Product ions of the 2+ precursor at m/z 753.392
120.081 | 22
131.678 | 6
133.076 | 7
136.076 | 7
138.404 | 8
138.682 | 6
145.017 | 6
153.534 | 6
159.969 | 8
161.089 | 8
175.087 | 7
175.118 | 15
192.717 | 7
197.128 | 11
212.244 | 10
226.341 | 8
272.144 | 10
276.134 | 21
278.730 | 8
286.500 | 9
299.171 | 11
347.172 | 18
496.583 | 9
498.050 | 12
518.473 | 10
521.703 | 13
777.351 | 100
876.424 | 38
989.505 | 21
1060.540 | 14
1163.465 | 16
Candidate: FAGAVALVPAGFDDR
Estimated probability: 0.99
Modifications: none
Calculated mass: 1504.7674 Da
Share of listed intensity explained: 60%
Backbone bonds with an ion: 7 of 14
Protein match: Formate transporter FocA (THSYN_24530, A0A2K8UE60)
Order not fixed by the main ion series: F1-G3, P9-D14
Interpreted peaks:
y1	175.12
y7	777.35
y8	876.42
y9	989.51
y10	1060.54
b3	276.13
b4	347.17
int VP	197.13
int AGAV	299.17
Imm-F	120.08

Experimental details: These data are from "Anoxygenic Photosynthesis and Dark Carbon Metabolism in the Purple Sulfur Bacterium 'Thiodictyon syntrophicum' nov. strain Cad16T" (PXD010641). Sample source (organism): Candidatus Thiodictyon syntrophicum str. Cad16. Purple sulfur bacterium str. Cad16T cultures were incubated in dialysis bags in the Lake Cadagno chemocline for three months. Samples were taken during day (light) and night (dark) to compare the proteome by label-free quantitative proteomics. Conditions of this sample: strain: Cad16T; genome: GCA_002813775.1; material: cells from in situ dialysis bag culture; medium: autotrophic Pfennig's medium II; setting: Lake Cadagno chemocline, in situ. Digestion: trypsin. Which instrument and fragmentation? Q Exactive and HCD.